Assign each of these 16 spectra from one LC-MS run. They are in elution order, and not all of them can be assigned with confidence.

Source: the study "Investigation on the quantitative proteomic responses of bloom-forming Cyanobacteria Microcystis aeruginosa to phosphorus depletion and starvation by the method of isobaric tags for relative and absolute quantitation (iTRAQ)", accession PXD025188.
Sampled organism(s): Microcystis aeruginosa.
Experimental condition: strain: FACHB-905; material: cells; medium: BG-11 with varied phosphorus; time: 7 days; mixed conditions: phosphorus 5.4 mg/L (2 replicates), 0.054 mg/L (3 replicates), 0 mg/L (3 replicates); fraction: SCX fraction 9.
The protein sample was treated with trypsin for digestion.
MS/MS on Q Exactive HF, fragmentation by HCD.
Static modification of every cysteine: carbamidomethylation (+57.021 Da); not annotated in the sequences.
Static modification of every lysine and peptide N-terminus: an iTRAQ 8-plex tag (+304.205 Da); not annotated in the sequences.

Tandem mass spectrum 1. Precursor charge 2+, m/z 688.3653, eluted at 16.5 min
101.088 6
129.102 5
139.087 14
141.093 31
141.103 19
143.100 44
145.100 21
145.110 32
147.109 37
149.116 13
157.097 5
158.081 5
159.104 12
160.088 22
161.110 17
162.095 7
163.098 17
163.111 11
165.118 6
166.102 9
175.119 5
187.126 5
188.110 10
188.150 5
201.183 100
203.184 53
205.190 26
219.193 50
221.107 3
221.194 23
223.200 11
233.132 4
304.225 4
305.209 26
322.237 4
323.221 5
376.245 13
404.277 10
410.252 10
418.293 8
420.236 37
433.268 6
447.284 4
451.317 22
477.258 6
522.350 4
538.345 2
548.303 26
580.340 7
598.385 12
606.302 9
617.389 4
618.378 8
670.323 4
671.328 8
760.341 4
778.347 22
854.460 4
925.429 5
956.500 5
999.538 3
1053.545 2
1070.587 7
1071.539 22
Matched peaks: cleaved tag at 305.209 | b1 at 420.236 | y1 at 451.317 | b2 at 477.258 | y2 at 598.385 | b3 at 606.302 | b5-H2O at 760.341 | b5 at 778.347 | b6 at 925.429 | y6 at 956.500
Call: N[+0.9840]GEGDFK
ID confidence: 65%

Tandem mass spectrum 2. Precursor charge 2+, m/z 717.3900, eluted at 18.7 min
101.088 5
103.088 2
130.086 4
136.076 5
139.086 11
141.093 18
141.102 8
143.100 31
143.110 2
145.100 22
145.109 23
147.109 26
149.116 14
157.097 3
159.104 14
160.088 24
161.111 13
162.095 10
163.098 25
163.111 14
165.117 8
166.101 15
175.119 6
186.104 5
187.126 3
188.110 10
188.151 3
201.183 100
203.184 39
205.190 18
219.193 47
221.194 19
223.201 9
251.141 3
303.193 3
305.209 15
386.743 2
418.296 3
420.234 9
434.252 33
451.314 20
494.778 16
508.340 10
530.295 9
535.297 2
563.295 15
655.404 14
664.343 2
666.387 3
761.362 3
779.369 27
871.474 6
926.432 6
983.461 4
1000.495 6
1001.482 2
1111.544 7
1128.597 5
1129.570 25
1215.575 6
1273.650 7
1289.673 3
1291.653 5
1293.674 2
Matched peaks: cleaved tag at 305.209 | b1 at 434.252 | y1 at 451.314 | y2 at 508.340 | a2 at 535.297 | b2 at 563.295 | y3 at 655.404 | b3 at 664.343 | b4-H2O at 761.362 | b4 at 779.369 | y5 at 871.474 | b5 at 926.432 | b6 at 983.461
Call: EQ[+0.9840]TDFGK
ID confidence: 99%
Modifications: deamidation on Q2
Elemental formula: C49[13C]14H100N14[15N]2O21
Intensity explained: 19%
Residues whose order the peaks leave open: none

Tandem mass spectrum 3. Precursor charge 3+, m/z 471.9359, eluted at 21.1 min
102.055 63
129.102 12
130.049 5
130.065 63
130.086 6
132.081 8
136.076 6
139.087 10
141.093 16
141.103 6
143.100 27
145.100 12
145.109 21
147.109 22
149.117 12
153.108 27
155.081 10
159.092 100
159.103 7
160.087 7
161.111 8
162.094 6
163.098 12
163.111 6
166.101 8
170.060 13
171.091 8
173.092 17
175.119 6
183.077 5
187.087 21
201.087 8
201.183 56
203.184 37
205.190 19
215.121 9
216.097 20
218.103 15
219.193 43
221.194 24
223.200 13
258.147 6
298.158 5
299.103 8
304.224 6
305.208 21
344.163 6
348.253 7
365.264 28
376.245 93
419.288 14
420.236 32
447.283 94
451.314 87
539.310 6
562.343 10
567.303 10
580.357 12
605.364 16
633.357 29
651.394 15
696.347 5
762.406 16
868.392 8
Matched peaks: imm(E) at 102.055 | imm(W) at 159.092 | cleaved tag at 305.208 | a1 at 348.253 | b1 at 376.245 | a2 at 419.288 | b2 at 447.283 | y1 at 451.314 | y2-H2O at 562.343 | y2 at 580.357 | a3 at 605.364 | b3 at 633.357 | y3 at 651.394 | b4 at 762.406
Call: AAWEAEK as its M+1 isotope
ID confidence: 99%
Modifications: only the fixed ones
Elemental formula: C50[13C]14H101N15[15N]2O18
Intensity explained: 43%
Residues whose order the peaks leave open: none

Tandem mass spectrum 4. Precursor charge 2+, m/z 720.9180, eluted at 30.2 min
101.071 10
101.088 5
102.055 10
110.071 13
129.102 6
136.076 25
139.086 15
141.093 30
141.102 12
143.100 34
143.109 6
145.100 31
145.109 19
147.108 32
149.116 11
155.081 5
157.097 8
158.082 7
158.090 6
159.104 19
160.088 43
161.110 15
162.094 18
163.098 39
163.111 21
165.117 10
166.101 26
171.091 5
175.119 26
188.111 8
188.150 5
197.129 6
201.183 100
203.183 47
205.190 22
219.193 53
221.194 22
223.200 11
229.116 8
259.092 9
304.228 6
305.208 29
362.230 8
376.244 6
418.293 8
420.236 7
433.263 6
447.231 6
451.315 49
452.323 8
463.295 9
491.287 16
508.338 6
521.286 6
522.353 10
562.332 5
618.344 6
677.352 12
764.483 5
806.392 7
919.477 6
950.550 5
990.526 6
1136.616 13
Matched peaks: imm(E) at 102.055 | cleaved tag at 305.208 | y1 at 451.315 | a1 at 463.295 | b1 at 491.287 | y2 at 522.353 | b2 at 562.332 | b3 at 677.352 | y4 at 764.483 | b4 at 806.392 | b5 at 919.477 | y6 at 950.550 | b6 at 990.526
Call: WAN[+0.9840]ELAK
ID confidence: 75%

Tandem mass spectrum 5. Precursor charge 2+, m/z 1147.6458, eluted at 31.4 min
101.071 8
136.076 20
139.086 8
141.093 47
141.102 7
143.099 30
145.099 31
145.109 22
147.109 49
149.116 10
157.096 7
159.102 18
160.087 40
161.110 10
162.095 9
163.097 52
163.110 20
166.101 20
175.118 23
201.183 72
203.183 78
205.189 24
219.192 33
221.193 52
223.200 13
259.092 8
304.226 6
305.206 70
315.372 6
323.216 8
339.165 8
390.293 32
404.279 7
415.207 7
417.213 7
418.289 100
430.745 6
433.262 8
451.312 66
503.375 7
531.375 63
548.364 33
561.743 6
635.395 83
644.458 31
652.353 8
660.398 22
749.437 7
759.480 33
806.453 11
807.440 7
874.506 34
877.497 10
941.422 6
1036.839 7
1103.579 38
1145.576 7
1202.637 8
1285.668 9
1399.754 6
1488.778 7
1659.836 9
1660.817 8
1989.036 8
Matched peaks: a1 at 390.293 | b1 at 418.289 | y1 at 451.312 | a2 at 503.375 | b2 at 531.375 | y3 at 635.395 | b3 at 644.458 | y4 at 749.437 | b4 at 759.480 | y5 at 806.453 | b5 at 874.506 | y6 at 877.497 | b7 at 1103.579 | b8 at 1202.637 | b9-H2O at 1285.668 | b10-NH3 at 1399.754
Call: LIIDDNDVTIAGNPSK as its M+1 isotope
ID confidence: 99%
Modifications: only the fixed ones
Elemental formula: C86[13C]14H169N25[15N]2O33
Intensity explained: 36%
Residues whose order the peaks leave open: N6-D7, T9-I10, P14-S15

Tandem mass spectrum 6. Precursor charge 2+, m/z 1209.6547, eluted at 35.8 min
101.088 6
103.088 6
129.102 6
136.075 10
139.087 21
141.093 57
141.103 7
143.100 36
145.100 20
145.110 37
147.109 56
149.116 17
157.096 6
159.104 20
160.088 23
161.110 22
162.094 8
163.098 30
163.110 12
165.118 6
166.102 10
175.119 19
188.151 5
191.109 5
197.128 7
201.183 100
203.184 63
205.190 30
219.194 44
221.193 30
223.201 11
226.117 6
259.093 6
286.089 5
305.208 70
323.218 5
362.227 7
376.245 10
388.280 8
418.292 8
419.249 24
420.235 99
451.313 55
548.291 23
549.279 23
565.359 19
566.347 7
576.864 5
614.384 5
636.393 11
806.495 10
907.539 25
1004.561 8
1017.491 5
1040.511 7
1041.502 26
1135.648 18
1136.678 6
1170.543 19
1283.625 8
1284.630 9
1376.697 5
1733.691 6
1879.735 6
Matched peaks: imm(Y) at 136.075 | cleaved tag at 305.208 | b1 at 420.235 | y1 at 451.313 | b2 at 549.279 | y2 at 565.359 | y3 at 636.393 | y5 at 806.495 | y6 at 907.539 | y7-NH3 at 1004.561 | b6 at 1041.502 | b7 at 1170.543 | b8 at 1283.625 | b8 iso1 at 1284.630
Call: N[+0.9840]ELTYDEILNTGLANK as its M+1 isotope
ID confidence: 45%
Lower-ranked matches: N[+0.9840]ELTYDEILN[+0.9840]TGLANK, probability 45%
The extra dalton could be deamidation or an isotope peak.

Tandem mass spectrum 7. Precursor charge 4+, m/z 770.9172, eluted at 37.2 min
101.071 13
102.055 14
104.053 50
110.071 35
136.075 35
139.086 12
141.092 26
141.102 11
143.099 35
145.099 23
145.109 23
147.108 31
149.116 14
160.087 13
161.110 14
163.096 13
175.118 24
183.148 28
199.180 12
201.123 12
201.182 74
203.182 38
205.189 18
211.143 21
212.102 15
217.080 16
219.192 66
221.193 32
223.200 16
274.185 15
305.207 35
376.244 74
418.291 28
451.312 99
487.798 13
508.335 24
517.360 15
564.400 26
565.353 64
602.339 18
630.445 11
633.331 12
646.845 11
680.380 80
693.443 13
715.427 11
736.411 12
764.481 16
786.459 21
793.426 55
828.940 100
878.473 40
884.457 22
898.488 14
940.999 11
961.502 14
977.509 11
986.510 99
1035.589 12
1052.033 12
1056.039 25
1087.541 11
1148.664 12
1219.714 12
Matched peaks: imm(M) at 104.053 | imm(H) at 110.071 | int. VT at 201.123 | int. TD at 217.080 | y1 at 451.312 | y2 at 508.335 | y3 at 565.353 | y4 at 680.380 | b13^2+ at 793.426 | b14^2+ at 828.940 | b15^2+ at 878.473 | b17-H2O^2+ at 977.509 | b17^2+ at 986.510 | b8 at 1035.589 | b18^2+ at 1052.033 | b19^2+ at 1087.541 | b9 at 1148.664 | b10 at 1219.714
Call: SGIGTTTILAHNDAVTDMALLDGGK as its M+1 isotope
ID confidence: 99%
Modifications: only the fixed ones
Elemental formula: C118[13C]14H223N35[15N]2O44S
Intensity explained: 42%
Residues whose order the peaks leave open: S1-I8, H11-D13, T16-D17

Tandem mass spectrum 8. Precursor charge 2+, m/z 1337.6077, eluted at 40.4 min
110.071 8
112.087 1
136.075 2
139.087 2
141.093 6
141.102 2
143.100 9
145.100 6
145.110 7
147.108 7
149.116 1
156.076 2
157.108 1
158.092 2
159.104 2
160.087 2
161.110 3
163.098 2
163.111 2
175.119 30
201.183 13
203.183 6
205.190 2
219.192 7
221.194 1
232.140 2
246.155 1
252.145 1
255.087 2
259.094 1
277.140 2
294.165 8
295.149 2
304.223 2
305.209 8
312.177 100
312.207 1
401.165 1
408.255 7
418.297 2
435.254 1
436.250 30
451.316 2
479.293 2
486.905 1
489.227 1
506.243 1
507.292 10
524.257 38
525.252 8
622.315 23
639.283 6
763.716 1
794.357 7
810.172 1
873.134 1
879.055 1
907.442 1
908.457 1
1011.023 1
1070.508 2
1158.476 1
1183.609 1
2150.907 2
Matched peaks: imm(H) at 110.071 | imm(R-NH3) at 112.087 | imm(Y) at 136.075 | y1-H2O at 157.108 | y1-NH3 at 158.092 | y1 at 175.119 | y2-H2O at 294.165 | y2-NH3 at 295.149 | cleaved tag at 305.209 | y2 at 312.177 | int. N[+0.9840]GDL at 401.165 | a1 at 408.255 | b1 at 436.250 | a2 at 479.293 | y4-H2O at 506.243 | b2 at 507.292 | y4 at 524.257 | b3 at 622.315 | y5 at 639.283 | b5 at 794.357 | b6 at 907.442 | b7 at 1070.508 | y9 at 1158.476 | y18-NH3 at 2150.907
Call: MAN[+0.9840]GDLYLFGEFEQDDPDHR
ID confidence: 99%
Modifications: deamidation on N3
Elemental formula: C110[13C]7H168N29[15N]O40S
Intensity explained: 71%
Residues whose order the peaks leave open: G4-D5, L8-E11, F12-D15, P17-D18

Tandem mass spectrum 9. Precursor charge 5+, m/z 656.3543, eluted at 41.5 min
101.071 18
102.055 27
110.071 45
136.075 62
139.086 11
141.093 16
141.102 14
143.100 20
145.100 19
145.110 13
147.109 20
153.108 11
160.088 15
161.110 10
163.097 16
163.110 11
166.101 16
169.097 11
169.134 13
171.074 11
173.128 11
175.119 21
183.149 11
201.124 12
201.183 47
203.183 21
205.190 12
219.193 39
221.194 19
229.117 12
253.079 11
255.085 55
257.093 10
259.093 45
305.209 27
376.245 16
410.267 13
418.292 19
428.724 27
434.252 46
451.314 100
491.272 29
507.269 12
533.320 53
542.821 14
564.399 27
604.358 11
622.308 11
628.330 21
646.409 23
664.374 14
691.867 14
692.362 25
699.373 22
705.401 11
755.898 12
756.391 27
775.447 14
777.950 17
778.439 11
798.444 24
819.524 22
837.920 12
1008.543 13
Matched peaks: imm(Q) at 101.071 | imm(E) at 102.055 | imm(H) at 110.071 | imm(Y) at 136.075 | cleaved tag at 305.209 | y5^2+ at 410.267 | y1 at 451.314 | b2 at 507.269 | y2 at 564.399 | b9^2+ at 628.330 | b10^2+ at 692.362 | b11^2+ at 756.391 | y5 at 819.524 | b12^2+ at 837.920
Call: SN[+0.9840]AEIANHLQQYLGDASVELPSALK
ID confidence: 65%
Lower-ranked matches: SNAEIAN[+0.9840]HLQQYLGDASVELPSALK, probability 5%
Same sequence; the site is what is uncertain.

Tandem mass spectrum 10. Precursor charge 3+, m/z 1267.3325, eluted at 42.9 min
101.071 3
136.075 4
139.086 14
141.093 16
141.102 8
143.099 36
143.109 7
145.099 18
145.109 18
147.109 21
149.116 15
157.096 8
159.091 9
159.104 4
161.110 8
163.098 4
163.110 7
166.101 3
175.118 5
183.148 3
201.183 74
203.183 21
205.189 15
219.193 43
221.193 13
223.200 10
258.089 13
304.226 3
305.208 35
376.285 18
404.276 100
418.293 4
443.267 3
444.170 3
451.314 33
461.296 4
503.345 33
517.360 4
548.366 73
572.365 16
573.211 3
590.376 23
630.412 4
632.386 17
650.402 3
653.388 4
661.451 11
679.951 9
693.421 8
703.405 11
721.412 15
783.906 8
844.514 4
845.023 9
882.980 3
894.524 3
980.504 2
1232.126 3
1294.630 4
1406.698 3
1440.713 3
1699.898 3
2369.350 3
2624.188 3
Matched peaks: imm(Q) at 101.071 | imm(Y) at 136.075 | imm(W) at 159.091 | cleaved tag at 305.208 | a1 at 376.285 | b1 at 404.276 | y1 at 451.314 | b2 at 503.345 | y2 at 548.366 | b3-H2O at 572.365 | int. PCWE at 573.211 | b3 at 590.376 | y3 at 661.451 | a4 at 693.421 | b4-H2O at 703.405 | b4 at 721.412 | b9 at 1406.698
Call: VVSMPCWELFEEQSAEYKESVLPK as its M+2 isotope
ID confidence: 85%
Lower-ranked matches: VVSMPCWELFEEQ[+0.9840]SAEYKESVLPK as its M+1 isotope, probability 5%
The extra dalton could be deamidation or an isotope peak.
Modifications: only the fixed ones
Elemental formula: C151[13C]21H269N38[15N]3O50S2
Intensity explained: 45%
Residues whose order the peaks leave open: P5-L9, F10-V21

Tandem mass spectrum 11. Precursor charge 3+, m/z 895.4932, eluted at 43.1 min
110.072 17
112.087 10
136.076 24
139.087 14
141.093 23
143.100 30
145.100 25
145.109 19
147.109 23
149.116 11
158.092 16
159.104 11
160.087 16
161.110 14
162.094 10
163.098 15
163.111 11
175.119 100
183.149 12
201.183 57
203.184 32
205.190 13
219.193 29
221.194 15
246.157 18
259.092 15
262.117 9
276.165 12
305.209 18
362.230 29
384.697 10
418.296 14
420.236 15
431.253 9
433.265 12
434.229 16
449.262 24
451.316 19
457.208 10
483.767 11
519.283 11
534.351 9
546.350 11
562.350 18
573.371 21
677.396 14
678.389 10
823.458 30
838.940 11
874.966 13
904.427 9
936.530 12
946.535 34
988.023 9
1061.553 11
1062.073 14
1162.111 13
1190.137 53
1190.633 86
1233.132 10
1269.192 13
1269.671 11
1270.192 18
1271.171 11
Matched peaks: imm(R-NH3) at 112.087 | y1-NH3 at 158.092 | y1 at 175.119 | cleaved tag at 305.209 | b1 at 362.230 | b2-H2O at 431.253 | b2 at 449.262 | a3 at 534.351 | b3 at 562.350 | y5 at 573.371 | b5 at 823.458 | y15^2+ at 838.940 | b6 at 936.530 | y8 at 946.535 | y18^2+ at 988.023 | y19^2+ at 1061.553 | b20-NH3^2+ at 1190.137 | b20-NH3^2+ iso1 at 1190.633
Call: GSLFNLAGGQGFQRPFELATLR as its M+1 isotope
ID confidence: 90%
Modifications: only the fixed ones
Elemental formula: C115[13C]7H191N34[15N]O33
Intensity explained: 40%
Residues whose order the peaks leave open: G8-R14, P15-E17, L18-L21

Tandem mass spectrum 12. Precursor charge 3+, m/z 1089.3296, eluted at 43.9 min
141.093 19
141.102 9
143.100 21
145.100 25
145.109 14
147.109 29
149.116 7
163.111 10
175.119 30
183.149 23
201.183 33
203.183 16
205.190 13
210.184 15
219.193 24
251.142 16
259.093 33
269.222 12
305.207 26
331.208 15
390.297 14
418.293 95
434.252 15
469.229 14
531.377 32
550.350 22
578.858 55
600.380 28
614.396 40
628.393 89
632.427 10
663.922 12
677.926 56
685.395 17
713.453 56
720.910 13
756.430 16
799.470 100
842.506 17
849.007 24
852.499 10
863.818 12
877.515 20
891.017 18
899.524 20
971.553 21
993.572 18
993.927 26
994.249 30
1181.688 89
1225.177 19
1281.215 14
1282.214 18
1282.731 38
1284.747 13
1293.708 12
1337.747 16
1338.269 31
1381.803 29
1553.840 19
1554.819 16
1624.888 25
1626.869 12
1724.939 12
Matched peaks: y1 at 175.119 | y4^2+ at 251.142 | a1 at 390.297 | b1 at 418.293 | y6 at 685.395 | y7 at 756.430 | y16^2+ at 849.007
Call: LQWLGLILITLIGVLAFRSPAIAQTPR as its M+1 isotope
ID confidence: 40%
Lower-ranked matches: NRVLGAIVGSAIGLILPVGQYGTIPVARR as its M+1 isotope, probability 10%
Another sequence also explains some of the peaks.

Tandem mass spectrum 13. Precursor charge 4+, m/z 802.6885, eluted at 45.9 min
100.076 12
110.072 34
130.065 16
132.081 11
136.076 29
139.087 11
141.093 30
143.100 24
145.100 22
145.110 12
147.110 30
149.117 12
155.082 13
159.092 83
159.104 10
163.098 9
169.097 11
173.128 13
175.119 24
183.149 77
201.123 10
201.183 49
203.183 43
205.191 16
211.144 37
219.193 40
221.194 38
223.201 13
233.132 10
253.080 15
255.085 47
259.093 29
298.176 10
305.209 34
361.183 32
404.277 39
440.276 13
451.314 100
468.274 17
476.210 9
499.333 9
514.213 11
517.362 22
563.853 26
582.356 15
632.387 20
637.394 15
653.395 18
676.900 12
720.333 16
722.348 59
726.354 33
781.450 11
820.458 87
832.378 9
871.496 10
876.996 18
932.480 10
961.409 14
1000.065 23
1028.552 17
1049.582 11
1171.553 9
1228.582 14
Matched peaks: y1 at 175.119 | cleaved tag at 305.209 | y3 at 361.183 | y4 at 476.210 | b3^2+ at 499.333 | b4^2+ at 563.853 | b6^2+ at 676.900 | b9^2+ at 820.458 | y7 at 832.378 | b10^2+ at 876.996 | y8 at 961.409 | y10 at 1171.553 | y11 at 1228.582
Call: KIFEPETADLLLGPLEDQIN[+0.9840]GER as its M+1 isotope
ID confidence: 65%

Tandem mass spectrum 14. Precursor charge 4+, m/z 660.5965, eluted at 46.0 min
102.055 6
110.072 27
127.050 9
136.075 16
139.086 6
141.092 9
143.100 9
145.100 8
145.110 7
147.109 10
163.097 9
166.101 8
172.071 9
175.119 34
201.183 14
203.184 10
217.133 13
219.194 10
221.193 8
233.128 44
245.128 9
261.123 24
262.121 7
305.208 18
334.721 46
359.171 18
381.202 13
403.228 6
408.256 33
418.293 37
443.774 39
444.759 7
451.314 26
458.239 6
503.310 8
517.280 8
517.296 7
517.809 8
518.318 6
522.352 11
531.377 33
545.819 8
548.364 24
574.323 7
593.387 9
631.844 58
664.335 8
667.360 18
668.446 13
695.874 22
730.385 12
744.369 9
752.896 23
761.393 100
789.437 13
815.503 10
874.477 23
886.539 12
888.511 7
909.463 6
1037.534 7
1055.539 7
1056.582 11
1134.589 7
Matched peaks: imm(E) at 102.055 | imm(H) at 110.072 | imm(Y) at 136.075 | int. GN at 172.071 | y1 at 175.119 | int. PF-CO at 217.133 | int. PY-CO at 233.128 | int. PF at 245.128 | int. PY at 261.123 | b3^2+ at 334.721 | int. PFN at 359.171 | y6^2+ at 381.202 | y3 at 403.228 | b4^2+ at 408.256 | b1 at 418.293 | b5^2+ at 443.774 | int. PFNV at 458.239 | y4 at 517.280 | b2 at 531.377 | b7^2+ at 545.819 | b8^2+ at 574.323 | b9^2+ at 631.844 | y5 at 664.335 | b10^2+ at 667.360 | b3 at 668.446 | b11^2+ at 695.874 | y6-NH3 at 744.369 | b12^2+ at 752.896 | y6 at 761.393 | b4 at 815.503 | y7 at 874.477 | b5 at 886.539 | y8 at 1037.534 | y9 at 1134.589
Call: ILHFAFGGDAGNPYLPFNVER as its M+1 isotope
ID confidence: 98%
Modifications: only the fixed ones
Elemental formula: C117[13C]7H180N31[15N]O32
Intensity explained: 71%
Residues whose order the peaks leave open: F6-G7, V19-E20

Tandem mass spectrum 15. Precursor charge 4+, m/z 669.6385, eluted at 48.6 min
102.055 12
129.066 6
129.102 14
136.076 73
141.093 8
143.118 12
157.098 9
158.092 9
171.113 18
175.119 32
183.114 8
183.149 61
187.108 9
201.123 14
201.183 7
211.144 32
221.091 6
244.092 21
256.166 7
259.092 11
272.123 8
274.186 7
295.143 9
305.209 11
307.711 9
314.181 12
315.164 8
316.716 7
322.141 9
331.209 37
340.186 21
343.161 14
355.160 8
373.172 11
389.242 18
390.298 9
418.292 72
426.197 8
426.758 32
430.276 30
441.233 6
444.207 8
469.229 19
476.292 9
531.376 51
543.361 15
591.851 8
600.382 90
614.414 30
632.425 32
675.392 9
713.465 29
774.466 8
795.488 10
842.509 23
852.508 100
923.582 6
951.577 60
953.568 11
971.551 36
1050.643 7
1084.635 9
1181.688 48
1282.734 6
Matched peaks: imm(E) at 102.055 | int. AG at 129.066 | int. GV-CO at 129.102 | imm(Y) at 136.076 | int. VA-CO at 143.118 | int. GV at 157.098 | y1-NH3 at 158.092 | int. VA at 171.113 | y1 at 175.119 | int. VT-H2O at 183.114 | int. PI-CO at 183.149 | int. VT at 201.123 | int. PI at 211.144 | int. YG at 221.091 | int. AGD at 244.092 | int. GVV at 256.166 | int. EE at 259.092 | int. GDV at 272.123 | y2 at 274.186 | y3-NH3 at 314.181 | int. TYG at 322.141 | y3 at 331.209 | int. PIE at 340.186 | int. VAGD at 343.161 | int. GDVT at 373.172 | a1 at 390.298 | b1 at 418.292 | y4 at 430.276 | int. TPIE at 441.233 | int. PIEE at 469.229 | b2 at 531.376 | y5 at 543.361 | y6 at 600.382 | b3-H2O at 614.414 | b3 at 632.425 | y7 at 713.465 | b4 at 795.488 | y8 at 842.509 | b5 at 852.508 | a6 at 923.582 | b6 at 951.577 | y9 at 971.551 | b7 at 1050.643 | y10 at 1084.635 | y11 at 1181.688 | y12 at 1282.734
Call: LITYGVVAGDVTPIEEIGLVGVR as its M+1 isotope
ID confidence: 99%
Modifications: only the fixed ones
Elemental formula: C115[13C]7H204N29[15N]O36
Intensity explained: 86%
Residues whose order the peaks leave open: A8-V11

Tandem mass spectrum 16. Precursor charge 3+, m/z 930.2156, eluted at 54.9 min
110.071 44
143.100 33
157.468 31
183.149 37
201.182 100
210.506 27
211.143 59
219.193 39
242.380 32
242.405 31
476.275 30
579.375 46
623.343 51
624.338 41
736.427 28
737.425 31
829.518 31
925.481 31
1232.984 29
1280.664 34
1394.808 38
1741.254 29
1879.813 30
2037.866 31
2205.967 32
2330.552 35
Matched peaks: imm(H) at 110.071 | b2 at 476.275 | y3 at 579.375 | b3 at 623.343 | b4 at 736.427 | b4 iso1 at 737.425 | y5 at 829.518 | b9 at 1280.664
Call: GNFLSTQN[+0.9840]LIPILIEHLAGK as its M+1 isotope
ID confidence: 50%
Lower-ranked matches: GNFLSTQNLIPILIEHLAGK as its M+2 isotope, probability 20%; GNFLSTQ[+0.9840]NLIPILIEHLAGK as its M+1 isotope, probability 20%
The extra dalton could be deamidation or an isotope peak.